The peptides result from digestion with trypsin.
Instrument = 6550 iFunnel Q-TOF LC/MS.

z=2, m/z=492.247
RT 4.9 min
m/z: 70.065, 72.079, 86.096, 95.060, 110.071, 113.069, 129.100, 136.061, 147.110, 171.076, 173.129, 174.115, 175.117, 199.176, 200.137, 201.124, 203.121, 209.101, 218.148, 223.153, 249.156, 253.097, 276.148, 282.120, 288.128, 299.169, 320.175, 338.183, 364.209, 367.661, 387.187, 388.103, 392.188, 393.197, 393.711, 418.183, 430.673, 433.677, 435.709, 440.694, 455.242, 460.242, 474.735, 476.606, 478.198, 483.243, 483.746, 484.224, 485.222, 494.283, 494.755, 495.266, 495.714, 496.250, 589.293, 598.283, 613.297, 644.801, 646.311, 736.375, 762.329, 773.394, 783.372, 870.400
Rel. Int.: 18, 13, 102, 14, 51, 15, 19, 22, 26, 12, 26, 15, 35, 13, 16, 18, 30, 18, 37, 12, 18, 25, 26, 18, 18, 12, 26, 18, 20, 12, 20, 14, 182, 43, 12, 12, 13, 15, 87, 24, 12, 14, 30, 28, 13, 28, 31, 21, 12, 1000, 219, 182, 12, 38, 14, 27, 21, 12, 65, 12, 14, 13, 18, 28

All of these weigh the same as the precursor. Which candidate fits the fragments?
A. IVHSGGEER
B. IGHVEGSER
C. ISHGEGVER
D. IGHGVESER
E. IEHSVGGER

The answer is C, ISHGEGVER. Compare the matched b and y ions: 4 for A, 3 for B, 10 for C, 3 for D and 3 for E.

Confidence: 99%
Matched peaks:
392.188 y7++
86.096 Imm-L/I
435.709 y8++
646.311 y6+
110.071 Imm-H
175.117 y1+
483.746 precursor-H2O++ 13C
483.243 precursor-H2O++
870.400 y8+
320.175 b3-H2O+
173.129 a2+
282.120 SHG internal
783.372 y7+
338.183 b3+
201.124 b2+
460.242 y4+
589.293 y5+
72.079 Imm-V